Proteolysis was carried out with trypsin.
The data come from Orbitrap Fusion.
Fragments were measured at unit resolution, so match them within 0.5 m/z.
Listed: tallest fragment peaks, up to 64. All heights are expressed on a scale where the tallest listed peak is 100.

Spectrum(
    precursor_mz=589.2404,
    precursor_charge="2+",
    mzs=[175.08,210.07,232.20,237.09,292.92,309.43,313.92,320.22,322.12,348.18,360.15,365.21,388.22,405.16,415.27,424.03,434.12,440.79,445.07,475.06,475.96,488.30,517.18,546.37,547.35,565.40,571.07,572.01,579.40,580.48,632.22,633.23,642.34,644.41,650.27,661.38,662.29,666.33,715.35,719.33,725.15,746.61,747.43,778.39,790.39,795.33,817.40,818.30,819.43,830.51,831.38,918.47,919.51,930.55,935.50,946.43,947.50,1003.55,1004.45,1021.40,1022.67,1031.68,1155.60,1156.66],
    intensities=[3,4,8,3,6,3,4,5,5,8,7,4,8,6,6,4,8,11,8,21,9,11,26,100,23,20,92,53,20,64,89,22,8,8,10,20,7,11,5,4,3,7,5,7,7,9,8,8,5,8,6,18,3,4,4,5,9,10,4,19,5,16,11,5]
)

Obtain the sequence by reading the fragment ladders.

The precursor ion at m/z 589.2404 carries charge 2+, so its neutral mass is 1176.466 Da.

y fragments, read from the C-terminus, starting with one water and one proton (19.018):
y1 175.08: +156.06 = R
y2 232.20: +57.12 = G
y 661.38: +429.18 = a stretch of undetermined residues
Remaining mass between the last y ion and MH+: 516.09 = a stretch of undetermined residues

Stepping through the b ions from the N-terminus, beginning from a proton (1.007):
b 388.22: +387.21 = a stretch of undetermined residues
b 517.18: +128.96 = E
b 946.43: +429.25 = a stretch of undetermined residues
b 1003.55: +57.12 = G
Step from the last b ion to MH+ less water: 155.91 = R

The steps fix (387.21 Da)E(429.25 Da)GR, where a mass stands for residues that they leave open.

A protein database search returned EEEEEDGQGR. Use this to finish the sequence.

EEE accounts for the 387.21 gap (calc. 387.128).
EDGQ accounts for the 429.25 gap (calc. 429.150).
Peptide mass: 1176.453 Da (calculated).

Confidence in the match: 85%
Assignments: 580.48 -> precursor-H2O^2, 517.18 -> b4, 661.38 -> y6, 918.47 -> a8, 1003.55 -> b9, 232.20 -> y2, 644.41 -> y6-NH3, 388.22 -> b3, 662.29 -> y6 13C, 946.43 -> b8, 1004.45 -> b9 13C, 175.08 -> y1